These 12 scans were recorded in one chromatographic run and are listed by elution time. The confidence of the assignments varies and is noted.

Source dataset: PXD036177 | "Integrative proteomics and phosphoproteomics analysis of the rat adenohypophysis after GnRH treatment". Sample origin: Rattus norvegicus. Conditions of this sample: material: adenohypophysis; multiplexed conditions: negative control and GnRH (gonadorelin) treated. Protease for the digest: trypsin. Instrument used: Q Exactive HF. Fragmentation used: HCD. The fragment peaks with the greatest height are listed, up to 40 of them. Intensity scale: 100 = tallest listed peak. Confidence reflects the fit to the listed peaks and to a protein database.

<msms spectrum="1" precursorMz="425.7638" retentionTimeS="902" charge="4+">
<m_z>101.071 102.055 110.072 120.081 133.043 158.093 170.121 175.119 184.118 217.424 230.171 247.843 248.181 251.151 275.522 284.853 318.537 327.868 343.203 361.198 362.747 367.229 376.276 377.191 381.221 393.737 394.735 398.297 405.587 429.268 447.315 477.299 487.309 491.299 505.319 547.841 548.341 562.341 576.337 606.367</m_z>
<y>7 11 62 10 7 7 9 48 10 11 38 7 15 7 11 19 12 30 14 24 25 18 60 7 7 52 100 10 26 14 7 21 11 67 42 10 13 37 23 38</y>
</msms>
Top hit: (+229.16)-HK(+229.16)QELTEK(+229.16) (0.99)
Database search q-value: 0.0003 | Protein: Rho-associated protein kinase 2 (Rock2, Q62868) | Protein positions: 957-964
Identified fragments: 101.071: imm(Q) | 102.055: imm(E) | 110.072: imm(H) | 184.118: b_1(2+) | 230.171: tag ion | 284.853: b_3(3+) | 327.868: b_4(3+) | 362.747: b_2(2+) | 367.229: b_1 | 376.276: y_1 | 487.309: y_2-H2O | 491.299: b_4(2+) | 505.319: y_2 | 547.841: b_5(2+) | 548.341: b_5(2+) iso1 | 606.367: y_3

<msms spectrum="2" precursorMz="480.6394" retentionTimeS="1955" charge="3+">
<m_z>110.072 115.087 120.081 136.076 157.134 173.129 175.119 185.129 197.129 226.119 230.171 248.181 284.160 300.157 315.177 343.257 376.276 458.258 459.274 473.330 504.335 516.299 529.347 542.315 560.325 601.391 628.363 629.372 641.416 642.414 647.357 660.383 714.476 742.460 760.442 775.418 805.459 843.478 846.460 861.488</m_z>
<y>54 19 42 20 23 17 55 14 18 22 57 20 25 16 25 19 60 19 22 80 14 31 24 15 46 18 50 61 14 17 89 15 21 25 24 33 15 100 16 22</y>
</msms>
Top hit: (+229.16)-QSAILPQPK(+229.16) (0.99)
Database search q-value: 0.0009
Identified fragments: 230.171: tag ion | 376.276: y_1 | 473.330: y_2 | 516.299: b_3 | 601.391: y_3 | 629.372: b_4 | 714.476: a_5 | 742.460: b_5

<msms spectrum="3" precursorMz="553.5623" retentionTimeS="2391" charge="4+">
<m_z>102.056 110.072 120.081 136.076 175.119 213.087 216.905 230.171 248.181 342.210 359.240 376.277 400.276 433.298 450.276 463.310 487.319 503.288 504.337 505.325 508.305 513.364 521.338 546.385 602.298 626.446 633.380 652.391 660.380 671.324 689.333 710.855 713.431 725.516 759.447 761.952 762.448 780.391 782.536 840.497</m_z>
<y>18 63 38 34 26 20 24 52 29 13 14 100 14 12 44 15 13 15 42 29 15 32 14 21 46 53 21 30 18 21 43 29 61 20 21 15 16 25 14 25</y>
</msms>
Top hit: (+229.16)-EQDSPPMK(+229.16)PGVLDAIR (0.90)
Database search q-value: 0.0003 | Protein: Reticulon-1 (Rtn1, Q64548) | Protein positions: 482-497
Identified fragments: 102.056: imm(E) | 175.119: y_1 | 230.171: tag ion | 342.210: y_3-NH3 | 359.240: y_3 | 508.305: y_12(3+) | 602.298: b_3 | 671.324: b_4-H2O | 689.333: b_4 | 713.431: y_11(2+) | 761.952: y_12(2+) | 762.448: y_12(2+) iso1 | 840.497: y_8

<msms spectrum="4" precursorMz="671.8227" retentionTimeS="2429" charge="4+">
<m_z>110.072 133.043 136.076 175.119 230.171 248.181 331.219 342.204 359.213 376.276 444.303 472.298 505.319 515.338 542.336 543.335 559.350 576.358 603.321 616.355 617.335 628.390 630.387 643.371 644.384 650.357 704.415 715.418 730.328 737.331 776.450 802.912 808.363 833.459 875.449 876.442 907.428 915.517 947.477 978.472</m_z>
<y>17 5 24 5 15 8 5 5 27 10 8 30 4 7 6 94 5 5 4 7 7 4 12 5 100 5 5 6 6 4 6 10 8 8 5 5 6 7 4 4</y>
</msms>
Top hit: (+229.16)-VVMALGDYM(+15.99)GASC(+57.02)HAC(+57.02)IGGTNVR (0.90)
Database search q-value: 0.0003 | Protein: RNA helicase (Eif4a1, F7F7A6) | Protein positions: 124-146
Identified fragments: 110.072: imm(H) | 133.043: imm(C(cam)) | 136.076: imm(Y) | 175.119: y_1 | 230.171: tag ion | 559.350: b_3 | 603.321: y_6 | 630.387: b_4 | 730.328: y_14(2+) | 876.442: y_8 | 915.517: b_7 | 947.477: y_9

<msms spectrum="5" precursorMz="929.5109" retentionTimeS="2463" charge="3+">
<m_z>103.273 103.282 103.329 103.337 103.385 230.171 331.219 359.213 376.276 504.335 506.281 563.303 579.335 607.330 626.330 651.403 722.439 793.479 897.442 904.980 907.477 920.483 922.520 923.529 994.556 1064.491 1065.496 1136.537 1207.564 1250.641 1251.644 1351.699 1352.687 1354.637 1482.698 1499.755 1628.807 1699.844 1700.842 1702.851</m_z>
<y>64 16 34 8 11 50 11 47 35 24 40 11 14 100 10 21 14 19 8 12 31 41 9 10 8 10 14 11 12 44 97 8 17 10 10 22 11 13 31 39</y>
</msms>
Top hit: (+229.16)-LALQWHPDNFQSEEEK(+229.16)K(+229.16) (0.60)
Identified fragments: 230.171: tag ion | 376.276: y_1 | 904.980: y_11(2+)

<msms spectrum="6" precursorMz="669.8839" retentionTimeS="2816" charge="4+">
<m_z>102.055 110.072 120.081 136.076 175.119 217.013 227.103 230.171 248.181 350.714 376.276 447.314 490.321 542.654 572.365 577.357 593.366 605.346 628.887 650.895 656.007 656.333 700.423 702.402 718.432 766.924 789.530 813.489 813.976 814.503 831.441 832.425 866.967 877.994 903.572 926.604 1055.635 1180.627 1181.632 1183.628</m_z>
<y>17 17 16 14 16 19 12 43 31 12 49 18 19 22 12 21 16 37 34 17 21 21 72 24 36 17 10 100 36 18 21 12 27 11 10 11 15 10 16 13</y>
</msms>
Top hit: (+229.16)-K(+229.16)IEDLGAAM(+15.99)EEALILDNK(+229.16) (0.98)
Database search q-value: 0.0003
Identified fragments: 102.055: imm(E) | 230.171: tag ion | 350.714: y_4-H2O(2+) | 376.276: y_1 | 490.321: y_2 | 593.366: b_7(2+) | 605.346: y_3 | 628.887: b_8(2+) | 700.423: y_4-H2O | 702.402: b_9(2+) | 718.432: y_4 | 766.924: b_10(2+) | 831.441: b_11(2+) | 866.967: b_12(2+)

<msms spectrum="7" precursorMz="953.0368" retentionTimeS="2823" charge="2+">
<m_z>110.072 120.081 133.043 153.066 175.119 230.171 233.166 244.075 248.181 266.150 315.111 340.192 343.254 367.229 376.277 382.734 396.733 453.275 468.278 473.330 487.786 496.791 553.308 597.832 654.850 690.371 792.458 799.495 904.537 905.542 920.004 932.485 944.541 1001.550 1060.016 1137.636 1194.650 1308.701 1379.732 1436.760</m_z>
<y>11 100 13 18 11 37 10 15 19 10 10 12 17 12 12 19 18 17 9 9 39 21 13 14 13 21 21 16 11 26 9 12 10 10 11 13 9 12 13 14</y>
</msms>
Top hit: (+229.16)-LSSEQLNPSIYVGLR (0.60)
Identified fragments: 175.119: y_1 | 230.171: tag ion | 343.254: b_1 | 904.537: y_8 | 944.541: precursor-NH3(2+) | 1001.550: b_7

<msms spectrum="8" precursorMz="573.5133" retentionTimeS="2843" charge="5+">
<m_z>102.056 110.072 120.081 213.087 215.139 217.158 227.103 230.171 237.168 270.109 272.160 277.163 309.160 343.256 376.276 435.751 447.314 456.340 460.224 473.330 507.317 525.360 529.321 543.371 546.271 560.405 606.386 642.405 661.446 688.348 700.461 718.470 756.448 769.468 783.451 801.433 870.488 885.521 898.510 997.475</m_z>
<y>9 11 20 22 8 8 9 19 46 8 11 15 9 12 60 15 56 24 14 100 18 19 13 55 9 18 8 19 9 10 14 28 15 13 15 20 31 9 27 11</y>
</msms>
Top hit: (+229.16)-LISPEELPAHFGGTLTDPDGNPK(+229.16) (0.90)
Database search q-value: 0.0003
Identified fragments: 102.056: imm(E) | 110.072: imm(H) | 120.081: imm(F) | 213.087: internal DP | 215.139: internal TL | 227.103: internal PE | 230.171: tag ion | 237.168: y_2(2+) | 270.109: internal PDG | 272.160: internal GTL | 343.256: b_1 | 376.276: y_1 | 456.340: b_2 | 473.330: y_2 | 525.360: b_3-H2O | 543.371: b_3 | 769.468: b_5 | 898.510: b_6

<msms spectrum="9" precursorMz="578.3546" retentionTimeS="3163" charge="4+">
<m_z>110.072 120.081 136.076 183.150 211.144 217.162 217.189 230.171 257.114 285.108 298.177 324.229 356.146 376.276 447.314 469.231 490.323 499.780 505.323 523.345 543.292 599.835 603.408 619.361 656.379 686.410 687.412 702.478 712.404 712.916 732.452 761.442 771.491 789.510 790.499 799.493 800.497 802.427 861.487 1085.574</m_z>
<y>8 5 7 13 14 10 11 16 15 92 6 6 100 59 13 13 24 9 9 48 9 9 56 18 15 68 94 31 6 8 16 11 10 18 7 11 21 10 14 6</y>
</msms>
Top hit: (+229.16)-LFLVSPLIISHEINEK(+229.16) (0.99)
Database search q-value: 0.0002 | Protein: G protein-activated inward rectifier potassium channel 4 (Kcnj5, P48548) | Protein positions: 268-283
Identified fragments: 110.072: imm(H) | 120.081: imm(F) | 230.171: tag ion | 298.177: internal SPL | 324.229: internal PLI | 376.276: y_1 | 490.323: b_2 | 499.780: y_6(2+) | 505.323: y_2 | 543.292: y_7(2+) | 599.835: y_8(2+) | 603.408: b_3 | 619.361: y_3 | 656.379: y_9(2+) | 702.478: b_4 | 712.916: y_10(2+) | 732.452: y_4 | 761.442: y_11(2+) | 771.491: b_5-H2O | 789.510: b_5 | 861.487: y_5 | 1085.574: y_7

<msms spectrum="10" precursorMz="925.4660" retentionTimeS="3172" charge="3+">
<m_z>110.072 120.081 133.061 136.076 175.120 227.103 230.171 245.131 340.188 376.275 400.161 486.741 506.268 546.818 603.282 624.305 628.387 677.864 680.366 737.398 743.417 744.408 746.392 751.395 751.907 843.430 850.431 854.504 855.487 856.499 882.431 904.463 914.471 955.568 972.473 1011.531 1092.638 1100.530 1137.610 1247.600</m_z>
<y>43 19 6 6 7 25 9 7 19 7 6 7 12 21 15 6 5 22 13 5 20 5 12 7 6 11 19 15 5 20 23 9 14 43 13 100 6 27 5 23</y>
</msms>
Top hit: (+229.16)-LGIDDLVHFDFM(+15.99)DPPAPETLMR (0.99)
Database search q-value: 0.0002 | Protein: RNA helicase (Dhx15, D3ZD97) | Protein positions: 518-539
Identified fragments: 110.072: imm(H) | 120.081: imm(F) | 175.120: y_1 | 227.103: internal PE | 230.171: tag ion | 245.131: internal LM | 400.161: internal HFD | 506.268: y_9(2+) | 546.818: b_8(2+) | 628.387: b_4 | 677.864: b_10(2+) | 743.417: b_5 | 746.392: y_6 | 751.395: b_11(2+) | 856.499: b_6 | 882.431: b_13(2+) | 914.471: y_8 | 955.568: b_7 | 1011.531: y_9 | 1092.638: b_8

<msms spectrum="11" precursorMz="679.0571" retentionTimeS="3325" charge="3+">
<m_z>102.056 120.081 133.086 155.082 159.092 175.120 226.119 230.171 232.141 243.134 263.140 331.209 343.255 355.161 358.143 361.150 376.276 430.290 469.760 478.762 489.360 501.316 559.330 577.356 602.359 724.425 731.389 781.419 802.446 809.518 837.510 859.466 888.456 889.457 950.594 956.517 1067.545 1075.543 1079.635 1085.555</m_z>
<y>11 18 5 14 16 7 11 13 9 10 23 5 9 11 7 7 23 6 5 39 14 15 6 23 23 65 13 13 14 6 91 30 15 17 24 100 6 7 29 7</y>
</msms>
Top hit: (+229.16)-LSFFLLEPGAETGLVGR (0.99)
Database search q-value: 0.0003 | Protein: Protocadherin gamma-C3 (Pcdhgc3, I6LBX8) | Protein positions: 492-508
Identified fragments: 102.056: imm(E) | 120.081: imm(F) | 155.082: internal PG | 175.120: y_1 | 226.119: internal PGA | 230.171: tag ion | 232.141: y_2 | 243.134: internal LE | 331.209: y_3 | 343.255: b_1 | 355.161: internal EPGA | 430.290: b_2 | 469.760: y_10-H2O(2+) | 478.762: y_10(2+) | 501.316: y_5 | 577.356: b_3 | 602.359: y_6 | 724.425: b_4 | 802.446: y_8 | 809.518: a_5 | 837.510: b_5 | 859.466: y_9 | 950.594: b_6 | 956.517: y_10 | 1067.545: y_11-H2O | 1079.635: b_7 | 1085.555: y_11

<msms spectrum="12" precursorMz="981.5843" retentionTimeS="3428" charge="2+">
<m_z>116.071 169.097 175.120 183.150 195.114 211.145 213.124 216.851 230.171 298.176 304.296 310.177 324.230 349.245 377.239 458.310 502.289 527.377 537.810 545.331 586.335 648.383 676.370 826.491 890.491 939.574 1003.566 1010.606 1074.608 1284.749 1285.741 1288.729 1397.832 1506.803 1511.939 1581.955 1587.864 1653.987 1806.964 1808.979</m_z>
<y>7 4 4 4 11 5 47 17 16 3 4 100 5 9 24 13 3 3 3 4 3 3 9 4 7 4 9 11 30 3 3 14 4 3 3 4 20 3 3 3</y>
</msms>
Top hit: (+229.16)-IALTM(+15.99)DLAPLLLAAPPP (0.99)
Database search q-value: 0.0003 | Protein: UPF0598 protein C8orf82 homolog (Q642A4) | Protein positions: 202-218
Identified fragments: 116.071: y_1 | 169.097: internal AP | 183.150: internal PL-CO | 195.114: y_2-H2O | 211.145: internal PL | 213.124: y_2 | 230.171: tag ion | 310.177: y_3 | 324.230: internal PLL | 527.377: b_3 | 826.491: b_6-CH4SO | 890.491: b_6 | 939.574: b_7-CH4SO | 1003.566: b_7 | 1010.606: b_8-CH4SO | 1074.608: b_8 | 1284.749: b_10 | 1285.741: b_10 iso1 | 1397.832: b_11 | 1581.955: b_13